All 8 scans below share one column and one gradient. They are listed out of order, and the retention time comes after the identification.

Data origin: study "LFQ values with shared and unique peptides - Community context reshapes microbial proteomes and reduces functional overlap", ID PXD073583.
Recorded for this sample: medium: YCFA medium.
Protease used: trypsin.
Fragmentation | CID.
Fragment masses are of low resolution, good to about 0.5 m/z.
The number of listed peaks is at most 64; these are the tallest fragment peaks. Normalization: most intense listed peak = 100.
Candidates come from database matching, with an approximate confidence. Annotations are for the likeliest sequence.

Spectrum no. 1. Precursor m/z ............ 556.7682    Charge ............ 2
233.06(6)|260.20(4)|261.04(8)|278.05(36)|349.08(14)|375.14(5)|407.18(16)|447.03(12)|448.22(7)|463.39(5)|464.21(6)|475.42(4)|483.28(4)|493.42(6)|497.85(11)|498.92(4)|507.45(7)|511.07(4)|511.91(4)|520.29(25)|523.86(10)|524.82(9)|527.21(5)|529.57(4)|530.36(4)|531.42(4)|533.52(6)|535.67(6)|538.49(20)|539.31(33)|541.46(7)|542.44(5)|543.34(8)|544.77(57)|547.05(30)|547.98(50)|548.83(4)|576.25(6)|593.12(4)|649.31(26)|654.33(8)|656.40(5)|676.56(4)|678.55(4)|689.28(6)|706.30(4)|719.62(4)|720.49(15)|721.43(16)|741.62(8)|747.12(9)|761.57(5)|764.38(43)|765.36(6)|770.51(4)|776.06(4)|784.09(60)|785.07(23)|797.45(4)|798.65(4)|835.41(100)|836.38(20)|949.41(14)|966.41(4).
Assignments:
| m/z | ion |
|---|---|
| 407.18 | y3 +M(ox)IK |
| 520.29 | y4 +I |
| 649.31 | y5 +E |
| 764.38 | y6 +D |
| 835.41 | y7 +A |
| 949.41 | y8 +N |
| 278.05 | b2 +YN |
| 349.08 | b3 +A |
| 464.21 | b4 +D |
| 593.12 | b5 +E |
| 706.30 | b6 +I |
| 966.41 | b8 +M(ox)I |
| 261.04 | b2-17 |
| 447.03 | b4-17 |
| 576.25 | b5-17 |
| 689.28 | b6-17 |
| 547.98 | precursor-18(2+) |
| 765.36 | y6+i |
| 836.38 | y7+i |
ID: YNADEIM(ox)IK (prob. 0.99)
Elution time: 36.6 minutes

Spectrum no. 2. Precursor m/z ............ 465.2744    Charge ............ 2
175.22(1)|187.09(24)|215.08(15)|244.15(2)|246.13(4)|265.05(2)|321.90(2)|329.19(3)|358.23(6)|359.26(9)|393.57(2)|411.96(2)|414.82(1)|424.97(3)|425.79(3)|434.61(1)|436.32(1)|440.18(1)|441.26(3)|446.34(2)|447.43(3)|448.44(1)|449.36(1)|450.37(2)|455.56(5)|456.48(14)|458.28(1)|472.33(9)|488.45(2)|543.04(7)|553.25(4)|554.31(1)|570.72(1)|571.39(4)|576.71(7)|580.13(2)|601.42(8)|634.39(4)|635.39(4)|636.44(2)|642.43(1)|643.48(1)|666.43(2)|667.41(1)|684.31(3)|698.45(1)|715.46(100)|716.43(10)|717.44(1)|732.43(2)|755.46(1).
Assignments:
| m/z | ion |
|---|---|
| 246.13 | y2 +AR |
| 359.26 | y3 +I |
| 472.33 | y4 +I |
| 601.42 | y5 +E |
| 715.46 | y6 +N |
| 358.23 | y6(2+) |
| 215.08 | b2 +TI |
| 329.19 | b3 +N |
| 571.39 | b5 +EI |
| 684.31 | b6 +I |
| 441.26 | b4-17 |
| 553.25 | b5-18 |
| 666.43 | b6-18 |
| 187.09 | a2 |
| 456.48 | precursor-18(2+) |
| 716.43 | y6+i |
ID: TINEIIAR (prob. 0.99)
Elution time: 36.0 minutes

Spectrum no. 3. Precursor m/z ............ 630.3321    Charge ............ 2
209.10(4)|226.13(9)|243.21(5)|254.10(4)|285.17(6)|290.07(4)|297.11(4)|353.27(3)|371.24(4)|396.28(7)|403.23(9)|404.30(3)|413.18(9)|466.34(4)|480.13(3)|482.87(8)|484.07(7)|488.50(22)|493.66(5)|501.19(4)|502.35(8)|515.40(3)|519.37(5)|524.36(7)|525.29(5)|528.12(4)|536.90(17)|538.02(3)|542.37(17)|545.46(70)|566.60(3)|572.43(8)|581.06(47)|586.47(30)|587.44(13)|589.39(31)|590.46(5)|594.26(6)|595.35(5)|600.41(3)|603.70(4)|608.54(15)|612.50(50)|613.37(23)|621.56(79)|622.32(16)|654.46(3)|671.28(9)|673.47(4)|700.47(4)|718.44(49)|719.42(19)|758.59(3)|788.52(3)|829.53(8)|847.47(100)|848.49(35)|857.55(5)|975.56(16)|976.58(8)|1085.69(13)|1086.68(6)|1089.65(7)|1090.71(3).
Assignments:
| m/z | ion |
|---|---|
| 290.07 | y2 +DR |
| 403.23 | y3 +I |
| 502.35 | y4 +V |
| 589.39 | y5 +S |
| 718.44 | y6 +E |
| 847.47 | y7 +E |
| 975.56 | y8 +K |
| 488.50 | y8(2+) |
| 1089.65 | y9 +N |
| 545.46 | y9(2+) |
| 581.06 | y10(2+) +A |
| 285.17 | b3 +VAN |
| 413.18 | b4 +K |
| 542.37 | b5 +E |
| 671.28 | b6 +E |
| 857.55 | b8 +SV |
| 1085.69 | b10 +ID |
| 700.47 | y6-18 |
| 396.28 | b4-17 |
| 524.36 | b5-18 |
| 829.53 | a8 or y7-18 |
| 621.56 | precursor-18(2+) |
| 404.30 | y3+i |
| 590.46 | y5+i |
| 719.42 | y6+i |
| 848.49 | y7+i |
| 976.58 | y8+i |
| 1086.68 | b10+i |
| 1090.71 | y9+i |
ID: VANKEESVIDR (prob. 0.99)
Elution time: 21.0 minutes

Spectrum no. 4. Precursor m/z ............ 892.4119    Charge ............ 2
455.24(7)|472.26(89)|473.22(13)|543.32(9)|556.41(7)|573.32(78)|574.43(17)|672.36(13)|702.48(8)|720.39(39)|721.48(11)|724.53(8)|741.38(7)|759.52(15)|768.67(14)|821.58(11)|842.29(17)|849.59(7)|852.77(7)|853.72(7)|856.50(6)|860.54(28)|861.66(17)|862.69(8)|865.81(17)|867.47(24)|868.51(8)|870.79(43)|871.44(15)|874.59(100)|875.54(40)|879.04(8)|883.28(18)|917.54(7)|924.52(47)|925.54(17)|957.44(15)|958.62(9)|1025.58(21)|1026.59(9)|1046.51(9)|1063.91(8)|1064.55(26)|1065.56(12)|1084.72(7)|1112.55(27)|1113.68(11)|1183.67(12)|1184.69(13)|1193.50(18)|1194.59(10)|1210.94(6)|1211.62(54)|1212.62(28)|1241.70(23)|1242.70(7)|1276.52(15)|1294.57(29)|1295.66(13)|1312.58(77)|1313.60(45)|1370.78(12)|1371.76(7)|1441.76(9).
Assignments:
| m/z | ion |
|---|---|
| 472.26 | y4 |
| 573.32 | y5 +T |
| 720.39 | y6 +F |
| 867.47 | y7 +F |
| 924.52 | y8 +G |
| 1025.58 | y9 +T |
| 1112.55 | y10 +S |
| 1241.70 | y11 +E |
| 1370.78 | y12 +E |
| 1441.76 | y13 +A |
| 821.58 | y15(2+) +EA |
| 543.32 | b6 |
| 672.36 | b7 +E |
| 860.54 | b9 +ST |
| 917.54 | b10 +G |
| 1064.55 | b11 +F |
| 1211.62 | b12 +F |
| 1312.58 | b13 +T |
| 455.24 | y4-17 |
| 556.41 | y5-17 |
| 702.48 | y6-18 |
| 849.59 | y7-18 |
| 741.38 | b8-18 |
| 1046.51 | b11-18 |
| 1193.50 | b12-18 |
| 1294.57 | b13-18 |
| 473.22 | y4+i |
| 574.43 | y5+i |
| 721.48 | y6+i |
| 861.66 | b9+i |
| 868.51 | y7+i |
| 925.54 | y8+i |
| 1026.59 | y9+i |
| 1065.56 | b11+i |
| 1113.68 | y10+i |
| 1194.59 | b12-18+i |
| 1212.62 | b12+i |
| 1242.70 | y11+i |
| 1295.66 | b13-18+i |
| 1313.60 | b13+i |
| 1371.76 | y12+i |
ID: AAEAAEESTGFFTPNNK (prob. 0.99)
Elution time: 45.0 minutes

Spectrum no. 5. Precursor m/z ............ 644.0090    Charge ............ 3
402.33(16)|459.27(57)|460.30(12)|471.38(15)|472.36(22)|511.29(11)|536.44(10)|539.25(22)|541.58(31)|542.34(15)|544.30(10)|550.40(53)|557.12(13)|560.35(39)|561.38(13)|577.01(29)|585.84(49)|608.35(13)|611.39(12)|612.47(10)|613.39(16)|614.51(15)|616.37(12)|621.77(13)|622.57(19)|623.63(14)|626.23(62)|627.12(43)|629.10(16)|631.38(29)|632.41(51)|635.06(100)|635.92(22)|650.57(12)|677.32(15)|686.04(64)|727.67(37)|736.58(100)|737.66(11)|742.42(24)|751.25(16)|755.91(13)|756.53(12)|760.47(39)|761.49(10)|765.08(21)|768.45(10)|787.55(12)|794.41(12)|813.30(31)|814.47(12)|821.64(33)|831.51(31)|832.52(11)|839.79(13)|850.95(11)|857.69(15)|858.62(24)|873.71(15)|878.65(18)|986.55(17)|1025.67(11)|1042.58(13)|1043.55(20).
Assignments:
| m/z | ion |
|---|---|
| 402.33 | y3 +INR |
| 459.27 | y4 +G |
| 560.35 | y5 +T |
| 631.38 | y6 +A |
| 760.47 | y7 +E |
| 831.51 | y8 +A |
| 787.55 | b7 |
| 986.55 | b9 +AQ |
| 550.40 | b10(2+) +L |
| 585.84 | b11(2+) +A |
| 650.57 | b12(2+) +E |
| 686.04 | b13(2+) +A |
| 736.58 | b14(2+) +T |
| 765.08 | b15(2+) +G |
| 821.64 | b16(2+) +I |
| 878.65 | b17(2+) +N |
| 613.39 | y6-18 |
| 742.42 | y7-18 |
| 460.30 | y4+i |
| 561.38 | y5+i |
| 761.49 | y7+i |
| 832.52 | y8+i |
ID: KALNMTQAQLAEATGINR (prob. 0.99)
Elution time: 47.3 minutes

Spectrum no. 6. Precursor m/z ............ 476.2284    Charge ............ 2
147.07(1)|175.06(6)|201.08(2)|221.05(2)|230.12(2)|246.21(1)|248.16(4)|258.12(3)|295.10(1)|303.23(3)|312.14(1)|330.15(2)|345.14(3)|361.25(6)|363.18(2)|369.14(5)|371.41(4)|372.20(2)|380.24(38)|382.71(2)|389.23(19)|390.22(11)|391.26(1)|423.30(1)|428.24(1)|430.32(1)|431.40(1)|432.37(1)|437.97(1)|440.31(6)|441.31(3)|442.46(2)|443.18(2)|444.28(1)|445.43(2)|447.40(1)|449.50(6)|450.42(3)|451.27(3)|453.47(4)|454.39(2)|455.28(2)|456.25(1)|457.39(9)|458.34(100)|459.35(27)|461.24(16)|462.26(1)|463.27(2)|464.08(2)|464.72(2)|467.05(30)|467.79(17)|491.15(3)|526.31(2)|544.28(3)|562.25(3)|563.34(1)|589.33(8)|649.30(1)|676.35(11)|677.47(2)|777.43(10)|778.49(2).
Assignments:
| m/z | ion |
|---|---|
| 303.23 | y2 +QR |
| 390.22 | y3 +S |
| 461.24 | y4 +A |
| 589.33 | y5 +Q |
| 676.35 | y6 +S |
| 777.43 | y7 +T |
| 389.23 | y7(2+) |
| 363.18 | b4 |
| 491.15 | b5 +Q |
| 562.25 | b6 +A |
| 443.18 | y4-18 |
| 380.24 | y7-18(2+) |
| 258.12 | b3-18 |
| 345.14 | b4-18 |
| 544.28 | b6-18 |
| 248.16 | a3 |
| 467.05 | precursor-18(2+) |
| 391.26 | y3+i |
| 462.26 | y4+i |
| 563.34 | b6+i |
| 677.47 | y6+i |
| 778.49 | y7+i |
ID: SSTSQASQR (prob. 0.99)
Elution time: 4.5 minutes

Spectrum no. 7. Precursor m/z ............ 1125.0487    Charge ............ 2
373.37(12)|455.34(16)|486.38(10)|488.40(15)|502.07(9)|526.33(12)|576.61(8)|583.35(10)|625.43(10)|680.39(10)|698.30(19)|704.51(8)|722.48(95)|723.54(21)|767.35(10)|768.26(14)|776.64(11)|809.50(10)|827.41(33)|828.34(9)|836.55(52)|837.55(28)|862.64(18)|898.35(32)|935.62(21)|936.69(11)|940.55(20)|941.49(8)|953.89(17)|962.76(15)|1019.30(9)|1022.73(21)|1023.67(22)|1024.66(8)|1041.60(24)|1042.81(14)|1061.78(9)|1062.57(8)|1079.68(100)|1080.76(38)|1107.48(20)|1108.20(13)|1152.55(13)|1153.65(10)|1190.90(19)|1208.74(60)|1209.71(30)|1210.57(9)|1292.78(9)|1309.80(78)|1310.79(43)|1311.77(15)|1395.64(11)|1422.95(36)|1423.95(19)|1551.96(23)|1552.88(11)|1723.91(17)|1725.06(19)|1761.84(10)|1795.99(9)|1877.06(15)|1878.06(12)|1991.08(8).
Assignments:
| m/z | ion |
|---|---|
| 373.37 | y3 +LLK |
| 488.40 | y4 +D |
| 625.43 | y5 +H |
| 722.48 | y6 +P |
| 836.55 | y7 +N |
| 935.62 | y8 +V |
| 1022.73 | y9 +S |
| 1079.68 | y10 +G |
| 1208.74 | y11 +E |
| 1309.80 | y12 +T |
| 1422.95 | y13 +L |
| 1551.96 | y14 +E |
| 776.64 | y14(2+) |
| 1723.91 | y16 +GD |
| 862.64 | y16(2+) |
| 898.35 | y17(2+) +A |
| 962.76 | y18(2+) +E |
| 1019.30 | y19(2+) +I |
| 455.34 | b4 |
| 526.33 | b5 +A |
| 583.35 | b6 +G |
| 698.30 | b7 +D |
| 827.41 | b8 +E |
| 940.55 | b9 +L |
| 1041.60 | b10 +T |
| 1761.84 | b17 |
| 1877.06 | b18 +D |
| 704.51 | y6-18 |
| 1061.78 | y10-18 |
| 1292.78 | y12-17 |
| 680.39 | b7-18 |
| 809.50 | b8-18 |
| 1152.55 | b11-18 |
| 1395.64 | b14-18 |
| 723.54 | y6+i |
| 828.34 | b8+i |
| 837.55 | y7+i |
| 936.69 | y8+i |
| 941.49 | b9+i |
| 1080.76 | y10+i |
| 1153.65 | b11-18+i |
| 1209.71 | y11+i |
| 1310.79 | y12+i |
| 1423.95 | y13+i |
| 1552.88 | y14+i |
| 1725.06 | y16+i |
| 1878.06 | b18+i |
ID: (pyro)-QTIEAGDELTEGSVNPHDLLK (prob. 0.99)
Elution time: 65.9 minutes

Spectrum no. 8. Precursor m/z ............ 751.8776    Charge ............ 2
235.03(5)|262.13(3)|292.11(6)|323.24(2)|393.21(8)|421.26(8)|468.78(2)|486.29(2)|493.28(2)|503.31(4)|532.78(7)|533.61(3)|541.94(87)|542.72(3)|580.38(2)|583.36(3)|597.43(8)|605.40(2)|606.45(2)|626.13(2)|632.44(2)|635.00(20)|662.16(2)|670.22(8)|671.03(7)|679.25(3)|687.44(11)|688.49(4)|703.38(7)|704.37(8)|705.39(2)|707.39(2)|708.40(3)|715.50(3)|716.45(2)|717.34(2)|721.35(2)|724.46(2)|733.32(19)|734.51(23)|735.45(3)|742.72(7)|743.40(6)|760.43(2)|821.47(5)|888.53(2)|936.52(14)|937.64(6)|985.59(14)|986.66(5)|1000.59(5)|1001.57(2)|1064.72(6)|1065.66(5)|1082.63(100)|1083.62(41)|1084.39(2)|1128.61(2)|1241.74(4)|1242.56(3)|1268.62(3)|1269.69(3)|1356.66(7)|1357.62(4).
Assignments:
| m/z | ion |
|---|---|
| 262.13 | y2 +DK |
| 503.31 | y4 +QL |
| 632.44 | y5 +E |
| 760.43 | y6 +Q |
| 888.53 | y7 +K |
| 985.59 | y8 +P |
| 1082.63 | y9 +P |
| 541.94 | y9(2+) |
| 1268.62 | y11 +GE |
| 635.00 | y11(2+) |
| 235.03 | b2 +YA |
| 292.11 | b3 +G |
| 421.26 | b4 +E |
| 1000.59 | b9 |
| 1128.61 | b10 +Q |
| 1241.74 | b11 +L |
| 1356.66 | b12 +D |
| 486.29 | y4-17 |
| 1064.72 | y9-18 |
| 393.21 | a4 |
| 715.50 | a7 |
| 986.66 | y8+i |
| 1001.57 | b9+i |
| 1083.62 | y9+i |
| 1242.56 | b11+i |
| 1269.69 | y11+i |
| 1357.62 | b12+i |
ID: YAGEPPKQEQLDK (prob. 0.99)
Elution time: 21.3 minutes